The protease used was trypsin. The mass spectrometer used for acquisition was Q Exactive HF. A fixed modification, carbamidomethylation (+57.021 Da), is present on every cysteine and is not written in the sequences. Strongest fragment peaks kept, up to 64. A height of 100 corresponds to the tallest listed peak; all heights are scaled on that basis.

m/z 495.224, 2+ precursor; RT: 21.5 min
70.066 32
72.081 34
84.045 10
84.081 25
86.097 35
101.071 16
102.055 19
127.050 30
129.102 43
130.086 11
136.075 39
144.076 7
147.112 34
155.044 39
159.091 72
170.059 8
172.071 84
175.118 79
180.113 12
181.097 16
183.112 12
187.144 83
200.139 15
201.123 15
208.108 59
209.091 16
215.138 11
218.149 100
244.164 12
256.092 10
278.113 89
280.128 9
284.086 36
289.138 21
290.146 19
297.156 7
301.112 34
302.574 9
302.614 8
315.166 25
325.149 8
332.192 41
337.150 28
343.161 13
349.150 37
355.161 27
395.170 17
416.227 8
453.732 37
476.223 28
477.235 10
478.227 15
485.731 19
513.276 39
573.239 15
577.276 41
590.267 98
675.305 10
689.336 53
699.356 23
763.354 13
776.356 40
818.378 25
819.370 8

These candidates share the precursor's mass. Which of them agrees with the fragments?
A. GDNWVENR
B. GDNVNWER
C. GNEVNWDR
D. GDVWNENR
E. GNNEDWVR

The answer is C. The b and y ion matches total 1 for A, 1 for B, 8 for C, 1 for D and 3 for E.

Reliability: very high, 99%
Annotation:
y4+ 590.267
b2+ 172.071
y1+ 175.118
W immonium 159.091
y5+ 689.336
b2-NH3+ 155.044
b3-NH3+ 284.086
V immonium 72.081
b3+ 301.112
y3+ 476.223
y6+ 818.378
y2+ 290.146
E immonium 102.055
y4-NH3+ 573.239
int NEV 343.161
E-H2O immonium 84.045
int NEV-H2O 325.149
a2+ 144.076